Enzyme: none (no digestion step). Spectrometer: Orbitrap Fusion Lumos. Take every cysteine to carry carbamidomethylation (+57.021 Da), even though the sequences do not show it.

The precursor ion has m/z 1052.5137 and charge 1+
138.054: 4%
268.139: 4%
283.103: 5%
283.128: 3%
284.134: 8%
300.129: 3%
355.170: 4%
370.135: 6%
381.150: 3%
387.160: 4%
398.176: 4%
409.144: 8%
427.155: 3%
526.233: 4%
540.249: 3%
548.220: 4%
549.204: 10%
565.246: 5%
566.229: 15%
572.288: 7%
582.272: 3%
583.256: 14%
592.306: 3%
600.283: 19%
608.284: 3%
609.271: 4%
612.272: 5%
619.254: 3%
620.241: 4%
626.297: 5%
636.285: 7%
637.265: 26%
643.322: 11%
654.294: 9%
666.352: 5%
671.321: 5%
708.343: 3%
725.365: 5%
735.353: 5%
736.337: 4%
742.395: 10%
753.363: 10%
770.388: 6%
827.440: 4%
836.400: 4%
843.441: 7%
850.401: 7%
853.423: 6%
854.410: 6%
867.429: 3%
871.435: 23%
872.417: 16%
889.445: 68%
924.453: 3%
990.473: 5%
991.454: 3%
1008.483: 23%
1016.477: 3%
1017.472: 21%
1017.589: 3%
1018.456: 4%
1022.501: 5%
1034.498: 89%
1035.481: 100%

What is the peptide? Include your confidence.
QGNSGRAVTY
Estimated probability: 99%
Alternative assignments: none

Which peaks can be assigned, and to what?
y(2): 283.128
b(3): 300.129
b(4): 387.160
b(5)-NH3: 427.155
a(6): 572.288
b(6)-H2O: 582.272
b(6)-NH3: 583.256
y(5)-NH3: 592.306
b(6): 600.283
a(7): 643.322
b(7)-NH3: 654.294
y(6): 666.352
b(7): 671.321
a(8): 742.395
b(8)-NH3: 753.363
b(8): 770.388
a(9): 843.441
y(8)-NH3: 850.401
b(9)-H2O: 853.423
b(9)-NH3: 854.410
y(8): 867.429
b(9): 871.435
y(9): 924.453
precursor-H2O: 1034.498
precursor-NH3: 1035.481